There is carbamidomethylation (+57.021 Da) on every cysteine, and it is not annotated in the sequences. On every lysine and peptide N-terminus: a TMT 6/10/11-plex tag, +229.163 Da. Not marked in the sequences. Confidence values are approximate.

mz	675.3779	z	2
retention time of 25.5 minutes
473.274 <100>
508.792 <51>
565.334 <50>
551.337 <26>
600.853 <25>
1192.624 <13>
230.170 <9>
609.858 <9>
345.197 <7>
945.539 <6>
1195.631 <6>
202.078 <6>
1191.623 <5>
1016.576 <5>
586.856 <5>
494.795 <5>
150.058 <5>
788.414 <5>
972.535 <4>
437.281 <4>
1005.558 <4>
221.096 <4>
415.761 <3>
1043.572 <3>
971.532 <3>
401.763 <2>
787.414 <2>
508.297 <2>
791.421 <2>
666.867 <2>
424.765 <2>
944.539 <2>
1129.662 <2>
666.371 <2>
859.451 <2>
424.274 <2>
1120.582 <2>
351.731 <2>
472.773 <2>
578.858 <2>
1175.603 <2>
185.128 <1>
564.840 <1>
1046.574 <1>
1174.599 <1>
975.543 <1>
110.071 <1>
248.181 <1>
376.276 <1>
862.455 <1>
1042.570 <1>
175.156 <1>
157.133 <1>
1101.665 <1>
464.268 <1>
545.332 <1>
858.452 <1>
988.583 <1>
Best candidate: DKQDALAM
Assignment confidence: 0.95
Other candidates: none found
Molecular formula: C52[13C]8H102N12[15N]2O18S
Bonds covered: 5 of 7
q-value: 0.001
Precursor neutral mass: 1348.741 Da
Peptide ends: one end was not made by the enzyme
Order not fixed by the main ion series: K2-D4
Explained peaks:
m/z 150.058: y1
m/z 157.133: internal-AL-CO
m/z 185.128: internal-AL
m/z 221.096: y2
m/z 230.170: cleaved tag
m/z 345.197: b1
m/z 464.268: b4-H2O 2+
m/z 473.274: b4 2+
m/z 508.792: b5 2+
m/z 565.334: b6 2+
m/z 600.853: b7 2+
m/z 666.371: p-H2O 2+
m/z 666.867: p-NH3 2+
m/z 945.539: b4
m/z 988.583: a5
m/z 1005.558: y7
m/z 1016.576: b5
m/z 1101.665: a6
m/z 1129.662: b6

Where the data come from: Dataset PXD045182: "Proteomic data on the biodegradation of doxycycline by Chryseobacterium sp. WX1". organism=Chryseobacterium sp. P567. The sample: strain: WX1; material: cells; time: 24 h; medium: doxycycline degradation medium. Proteins were subjected to digestion with trypsin. Instrument: Orbitrap Exploris 480, HCD.